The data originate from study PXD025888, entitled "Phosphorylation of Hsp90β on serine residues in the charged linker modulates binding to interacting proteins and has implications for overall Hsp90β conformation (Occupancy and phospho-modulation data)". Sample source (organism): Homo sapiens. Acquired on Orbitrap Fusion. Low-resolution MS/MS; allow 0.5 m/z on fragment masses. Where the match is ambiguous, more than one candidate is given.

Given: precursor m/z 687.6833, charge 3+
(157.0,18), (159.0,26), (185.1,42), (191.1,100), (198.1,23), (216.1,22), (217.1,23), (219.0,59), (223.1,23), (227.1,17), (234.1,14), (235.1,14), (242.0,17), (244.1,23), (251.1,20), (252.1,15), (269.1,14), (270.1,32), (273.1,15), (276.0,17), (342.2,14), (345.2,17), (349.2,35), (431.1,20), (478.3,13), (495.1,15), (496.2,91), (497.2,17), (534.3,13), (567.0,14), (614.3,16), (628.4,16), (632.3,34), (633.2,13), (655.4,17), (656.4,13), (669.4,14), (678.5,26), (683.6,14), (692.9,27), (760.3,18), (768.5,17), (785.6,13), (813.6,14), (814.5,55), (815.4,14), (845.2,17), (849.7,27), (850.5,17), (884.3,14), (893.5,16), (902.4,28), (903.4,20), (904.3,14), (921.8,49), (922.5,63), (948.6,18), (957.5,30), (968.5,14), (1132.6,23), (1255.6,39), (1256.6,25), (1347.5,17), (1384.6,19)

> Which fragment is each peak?
270.1 [y2+ +DK(+8)] | 496.2 [y4+ +PE] | 632.3 [y5+ +K(+8)] | 768.5 [y6+ +K(+8)] | 968.5 [y8+ +SL] | 1255.6 [y11+ +GTE] | 628.4 [y11++] | 1384.6 [y12+ +E] | 692.9 [y12++] | 814.5 [y14++ +GW] | 567.0 [y15+++ +A] | 893.5 [y16++ +S] | 921.8 [y17++ +G] | 957.5 [y18++ +A] | 219.0 [b2+ +FA] | 276.0 [b3+ +G] | 614.3 [y5-H2O+] | 948.6 [y18-H2O++] | 345.2 [b4-H2O+] | 191.1 [a2+] | 159.0 [imm W] | 497.2 [y4+ isotope] | 633.2 [y5+ isotope] | 1256.6 [y11+ isotope]

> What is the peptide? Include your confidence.
FAGSAGWEGTESLK(+8)K(+8)PEDK(+8)
Estimated probability: 0.99

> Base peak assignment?
m/z 191.1 is labelled a2+, which refers to the first 2 residues (FA), charge 1+, minus CO.

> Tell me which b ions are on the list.
b2 and b3.

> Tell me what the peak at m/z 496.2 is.
m/z 496.2: y4+, the last 4 residues (PEDK), charge 1+.